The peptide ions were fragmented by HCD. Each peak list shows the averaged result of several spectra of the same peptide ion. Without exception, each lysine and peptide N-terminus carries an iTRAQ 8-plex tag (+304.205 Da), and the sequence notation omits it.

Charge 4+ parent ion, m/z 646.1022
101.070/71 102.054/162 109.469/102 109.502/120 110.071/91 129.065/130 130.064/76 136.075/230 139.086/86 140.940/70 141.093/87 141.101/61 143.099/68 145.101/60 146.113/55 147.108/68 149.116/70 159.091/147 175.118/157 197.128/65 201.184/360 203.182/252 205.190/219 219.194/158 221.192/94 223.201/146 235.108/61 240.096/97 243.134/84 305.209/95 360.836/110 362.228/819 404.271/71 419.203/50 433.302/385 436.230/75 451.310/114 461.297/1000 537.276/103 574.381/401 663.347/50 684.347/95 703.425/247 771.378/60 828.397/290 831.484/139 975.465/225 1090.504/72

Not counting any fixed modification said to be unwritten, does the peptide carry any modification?
None to report.

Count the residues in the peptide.
Peptide length = 17 residues.

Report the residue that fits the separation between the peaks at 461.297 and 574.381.
A difference of 113.084 is observed; it matches leucine or isoleucine (L/I), residue mass 113.084.

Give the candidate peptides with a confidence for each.
GVLEQIDKDFGSFTNFR (99%)

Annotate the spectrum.
175.118 y1 +R, 436.230 y3 +NF, 537.276 y4 +T, 684.347 y5 +F, 771.378 y6 +S, 828.397 y7 +G, 975.465 y8 +F, 1090.504 y9 +D, 362.228 b1 +G, 461.297 b2 +V, 574.381 b3 +L, 703.425 b4 +E, 831.484 b5 +Q, 419.203 y3-NH3, 433.302 a2, 235.108 internal SF, 243.134 internal LE, 101.070 imm(Q), 102.054 imm(E), 305.209 tag ion